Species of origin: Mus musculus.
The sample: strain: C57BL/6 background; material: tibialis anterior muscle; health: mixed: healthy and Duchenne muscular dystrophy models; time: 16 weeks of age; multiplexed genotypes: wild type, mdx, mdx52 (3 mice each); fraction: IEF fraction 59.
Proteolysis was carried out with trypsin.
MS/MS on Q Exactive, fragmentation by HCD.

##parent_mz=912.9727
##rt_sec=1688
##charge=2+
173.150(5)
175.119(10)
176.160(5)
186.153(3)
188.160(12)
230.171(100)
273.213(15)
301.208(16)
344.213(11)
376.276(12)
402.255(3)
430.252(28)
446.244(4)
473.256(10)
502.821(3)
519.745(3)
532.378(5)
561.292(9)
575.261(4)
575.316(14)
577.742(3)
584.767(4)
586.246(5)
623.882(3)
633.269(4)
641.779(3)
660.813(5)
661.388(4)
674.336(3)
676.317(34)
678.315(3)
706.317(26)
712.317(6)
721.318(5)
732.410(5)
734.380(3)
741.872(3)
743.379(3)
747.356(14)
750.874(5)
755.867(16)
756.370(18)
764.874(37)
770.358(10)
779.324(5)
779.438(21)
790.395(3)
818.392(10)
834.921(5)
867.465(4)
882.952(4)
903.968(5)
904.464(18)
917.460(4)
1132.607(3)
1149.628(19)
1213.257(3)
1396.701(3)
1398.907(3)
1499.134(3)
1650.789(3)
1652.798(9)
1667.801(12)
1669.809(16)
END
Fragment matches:
175.119: y1
230.171: tag ion
273.213: a1
301.208: b1
402.255: a2
430.252: b2
532.378: y2
561.292: b3
575.316: y8^2
676.317: b4
747.356: b5
779.438: y4
790.395: a6
818.392: b6
903.968: prec-H2O^2
904.464: prec-NH3^2
917.460: b7
1132.607: y8-NH3
1149.628: y8
Peptide call: (tmt)-AEMDAAVESC(cam)K(tmt)R
How sure: 99%
Monoisotopic mass: 1823.9275 Da | Cleavages seen: 10 of 11 | Source protein: Methylmalonate-semialdehyde/malonate-semialdehyde dehydrogenase [acylating], mitochondrial (Aldh6a1, Q9EQ20) | Residues: 77-88 | Protein's organism: Mus musculus | Order not fixed by the main ion series: S9-C10